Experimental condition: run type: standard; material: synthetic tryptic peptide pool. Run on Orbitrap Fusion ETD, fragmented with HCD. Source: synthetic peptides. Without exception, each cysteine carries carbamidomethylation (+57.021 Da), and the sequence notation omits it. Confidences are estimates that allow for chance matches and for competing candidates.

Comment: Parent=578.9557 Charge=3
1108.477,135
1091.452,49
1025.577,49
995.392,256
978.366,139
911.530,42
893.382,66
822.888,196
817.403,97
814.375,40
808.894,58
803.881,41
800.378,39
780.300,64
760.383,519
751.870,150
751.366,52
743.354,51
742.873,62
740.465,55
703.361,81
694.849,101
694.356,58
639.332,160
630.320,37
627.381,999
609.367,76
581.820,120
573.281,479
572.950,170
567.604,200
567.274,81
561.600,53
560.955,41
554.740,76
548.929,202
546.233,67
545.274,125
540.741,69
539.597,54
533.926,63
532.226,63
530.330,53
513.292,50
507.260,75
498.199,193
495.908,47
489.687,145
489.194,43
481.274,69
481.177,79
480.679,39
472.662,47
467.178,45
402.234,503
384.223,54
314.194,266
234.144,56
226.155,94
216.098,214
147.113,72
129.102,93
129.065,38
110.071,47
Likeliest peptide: TNNQDHNGNIPKPASK
Estimated confidence: 0.99
Alternatives: none in contention
Precursor error: +0.4 ppm
Share of listed intensity explained: 78%
Bonds covered: 13 of 15
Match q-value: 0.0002
Neutral mass: 1733.845 Da
Order not shown by the fragments: G8-N9, P13-A14
Peak identities: 627.381 is y6, 760.383 is y14(2+), 402.234 is y4, 573.281 is parent-17(3+), 314.194 is y6(2+), 995.392 is b9, 216.098 is b2, 498.199 is b9(2+), 572.950 is parent-18(3+), 639.332 is y12(2+), 751.870 is y14-17(2+), 489.687 is b9-17(2+), 978.366 is b9-17, 1108.477 is b10, 545.274 is y15(3+), 581.820 is y11(2+), 694.849 is y13-17(2+), 817.403 is y15(2+), 226.155 is internal PK, 129.102 is y1-18, 703.361 is y13(2+), 609.367 is y6-18, 554.740 is b10(2+), 507.260 is y14(3+), 147.113 is y1, 481.274 is internal PKPAS, 546.233 is b10-17(2+), 808.894 is y15-17(2+), 694.356 is y13-18(2+), 234.144 is y2, 740.465 is y7, 384.223 is y4-18, 530.330 is y5, 751.366 is b14(2+), 513.292 is y10(2+), 1091.452 is b10-17, 1025.577 is y10, 110.071 is imm(H), 489.194 is b9-18(2+), 911.530 is y9